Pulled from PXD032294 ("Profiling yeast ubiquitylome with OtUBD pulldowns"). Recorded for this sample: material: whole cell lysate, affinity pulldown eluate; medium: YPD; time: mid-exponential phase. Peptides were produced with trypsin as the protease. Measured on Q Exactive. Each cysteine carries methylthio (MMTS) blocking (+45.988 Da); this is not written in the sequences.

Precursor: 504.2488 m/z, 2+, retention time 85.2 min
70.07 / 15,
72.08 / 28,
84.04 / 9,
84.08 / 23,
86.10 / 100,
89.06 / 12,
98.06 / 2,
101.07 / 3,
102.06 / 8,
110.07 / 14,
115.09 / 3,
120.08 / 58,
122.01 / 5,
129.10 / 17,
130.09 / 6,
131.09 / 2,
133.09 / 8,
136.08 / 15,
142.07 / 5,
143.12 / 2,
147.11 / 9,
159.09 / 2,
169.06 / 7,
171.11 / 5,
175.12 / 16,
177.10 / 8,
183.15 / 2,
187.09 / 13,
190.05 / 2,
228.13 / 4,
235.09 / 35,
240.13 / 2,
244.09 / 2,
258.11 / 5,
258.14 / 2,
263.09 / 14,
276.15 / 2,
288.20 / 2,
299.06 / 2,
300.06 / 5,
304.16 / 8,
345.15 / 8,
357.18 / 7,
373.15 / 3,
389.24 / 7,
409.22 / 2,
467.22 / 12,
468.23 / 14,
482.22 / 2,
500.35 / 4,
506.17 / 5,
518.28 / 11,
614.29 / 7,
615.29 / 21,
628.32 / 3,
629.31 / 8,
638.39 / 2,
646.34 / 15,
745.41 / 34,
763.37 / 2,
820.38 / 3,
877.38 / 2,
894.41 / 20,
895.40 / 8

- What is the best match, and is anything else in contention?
  1. LCVQELEK, probability 99%

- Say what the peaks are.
  V immonium: 72.08
E-18 immonium: 84.04
K-17 immonium: 84.08
L/I immonium: 86.10
Q immonium: 101.07
E immonium: 102.06
y1-18: 129.10
y1-17: 130.09
y1: 147.11
internal VQ: 228.13
a2: 235.09
internal QE: 258.11
y2-18: 258.14
b2: 263.09
y2: 276.15
internal VQE: 357.18
y3: 389.24
internal CVQE: 506.17
y4: 518.28
y5-18: 628.32
y5-17: 629.31
y5: 646.34
y6: 745.41
y7-17: 877.38
y7: 894.41